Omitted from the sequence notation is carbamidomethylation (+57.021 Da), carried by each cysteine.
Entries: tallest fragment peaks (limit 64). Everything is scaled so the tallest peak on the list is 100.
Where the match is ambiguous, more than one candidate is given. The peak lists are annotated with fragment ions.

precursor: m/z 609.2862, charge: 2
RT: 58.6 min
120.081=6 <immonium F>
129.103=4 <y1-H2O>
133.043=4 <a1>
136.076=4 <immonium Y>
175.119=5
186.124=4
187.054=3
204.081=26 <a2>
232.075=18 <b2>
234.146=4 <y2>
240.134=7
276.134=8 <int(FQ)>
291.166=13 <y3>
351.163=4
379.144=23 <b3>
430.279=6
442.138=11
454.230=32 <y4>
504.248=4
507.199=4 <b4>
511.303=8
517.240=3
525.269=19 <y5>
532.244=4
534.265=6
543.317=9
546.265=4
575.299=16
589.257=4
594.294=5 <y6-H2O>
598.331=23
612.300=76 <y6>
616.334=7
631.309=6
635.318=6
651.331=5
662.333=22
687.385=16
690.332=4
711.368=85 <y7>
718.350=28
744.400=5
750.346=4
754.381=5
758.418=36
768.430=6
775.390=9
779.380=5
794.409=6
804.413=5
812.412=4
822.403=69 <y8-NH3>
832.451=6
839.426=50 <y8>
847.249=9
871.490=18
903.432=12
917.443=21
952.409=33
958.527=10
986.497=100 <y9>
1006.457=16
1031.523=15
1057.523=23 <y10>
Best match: CAFQVSAYGSK
Confidence: 99%
Also possible: none found
Modifications: only the fixed ones
Backbone bonds with an ion: 9 of 10
Protein: SAG-related sequence protein SRS48Q (TGRH88_038580, A0A7J6JXL1)
Position in protein: 181-191
Precursor neutral mass: 1216.558 Da

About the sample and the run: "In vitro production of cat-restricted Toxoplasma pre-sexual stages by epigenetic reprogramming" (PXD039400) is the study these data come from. Species in the dataset: Homo sapiens and Toxoplasma gondii RH. Sample details: strain: RH AP2XII-1 mAID / AP2XI-2 mAID; material: infected human foreskin fibroblast cells; genotype: AP2XII-1 and AP2XI-2 conditional double knockdown (auxin-inducible degron); treatment: indole-3-acetic acid (AP2 depletion); time: 48 h; medium: DMEM with 10% fetal bovine serum. Enzyme used for proteolysis: trypsin. Tandem mass spectra were obtained on Q Exactive HF.